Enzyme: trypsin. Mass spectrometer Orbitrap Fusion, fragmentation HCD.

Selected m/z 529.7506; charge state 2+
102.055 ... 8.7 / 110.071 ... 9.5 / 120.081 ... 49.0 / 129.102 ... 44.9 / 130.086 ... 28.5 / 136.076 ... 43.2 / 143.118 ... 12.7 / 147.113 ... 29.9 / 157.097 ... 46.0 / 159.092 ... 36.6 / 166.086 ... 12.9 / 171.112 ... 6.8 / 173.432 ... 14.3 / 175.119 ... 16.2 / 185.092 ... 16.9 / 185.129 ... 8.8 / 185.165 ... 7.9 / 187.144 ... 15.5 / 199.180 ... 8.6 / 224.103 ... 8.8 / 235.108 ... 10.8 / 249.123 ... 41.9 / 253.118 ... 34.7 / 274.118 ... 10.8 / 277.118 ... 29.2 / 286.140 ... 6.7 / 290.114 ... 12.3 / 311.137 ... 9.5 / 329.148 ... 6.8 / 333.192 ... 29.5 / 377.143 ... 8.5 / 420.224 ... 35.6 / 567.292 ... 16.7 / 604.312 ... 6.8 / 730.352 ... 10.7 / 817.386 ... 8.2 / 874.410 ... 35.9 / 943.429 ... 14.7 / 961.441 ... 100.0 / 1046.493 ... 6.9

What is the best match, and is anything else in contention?
1. PSGSYFSWK - near certain

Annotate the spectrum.
120.081 → Imm-F
129.102 → y1-H2O
130.086 → y1-NH3
136.076 → Imm-Y
147.113 → y1
157.097 → a2
159.092 → Imm-W
185.092 → b2
224.103 → b3-H2O
235.108 → FS internal
274.118 → SW internal
311.137 → b4-H2O
329.148 → b4
333.192 → y2
420.224 → y3
567.292 → y4
730.352 → y5
817.386 → y6
874.410 → y7
943.429 → y8-H2O
961.441 → y8